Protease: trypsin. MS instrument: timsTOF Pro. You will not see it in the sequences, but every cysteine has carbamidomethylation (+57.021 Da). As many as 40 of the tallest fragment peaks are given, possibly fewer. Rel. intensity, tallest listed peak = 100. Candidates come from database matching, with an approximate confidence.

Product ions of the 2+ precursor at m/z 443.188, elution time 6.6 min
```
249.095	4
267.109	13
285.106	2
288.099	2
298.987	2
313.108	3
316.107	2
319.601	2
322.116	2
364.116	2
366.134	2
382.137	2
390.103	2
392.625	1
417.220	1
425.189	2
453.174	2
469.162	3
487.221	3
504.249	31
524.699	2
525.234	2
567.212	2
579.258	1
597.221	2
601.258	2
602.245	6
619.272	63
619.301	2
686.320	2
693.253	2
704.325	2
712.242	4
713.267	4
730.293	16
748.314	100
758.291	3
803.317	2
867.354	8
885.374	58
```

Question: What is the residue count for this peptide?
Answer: The peptide is 7 residues long.

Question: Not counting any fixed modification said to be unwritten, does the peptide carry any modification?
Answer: No, none.

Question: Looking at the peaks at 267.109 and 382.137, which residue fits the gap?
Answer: gap=115.028; residue=aspartate (D); residue mass=115.027

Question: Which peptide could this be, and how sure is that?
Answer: HEDSQNR
Confidence: very high

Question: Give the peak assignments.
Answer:
| m/z | ion |
|---|---|
| 417.220 | y3 |
| 504.249 | y4 |
| 619.272 | y5 |
| 748.314 | y6 |
| 267.109 | b2 |
| 382.137 | b3 |
| 469.162 | b4 |
| 597.221 | b5 |
| 487.221 | y4-NH3 |
| 601.258 | y5-H2O |
| 602.245 | y5-NH3 |
| 730.293 | y6-H2O |
| 249.095 | b2-H2O |
| 364.116 | b3-H2O |
| 693.253 | b6-H2O |
| 885.374 | prec |

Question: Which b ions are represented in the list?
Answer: b2, b3, b4 and b5.

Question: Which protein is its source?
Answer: Heat shock protein HSP 90-alpha (HSP90AA1, Q76LV2), residues 451 to 457.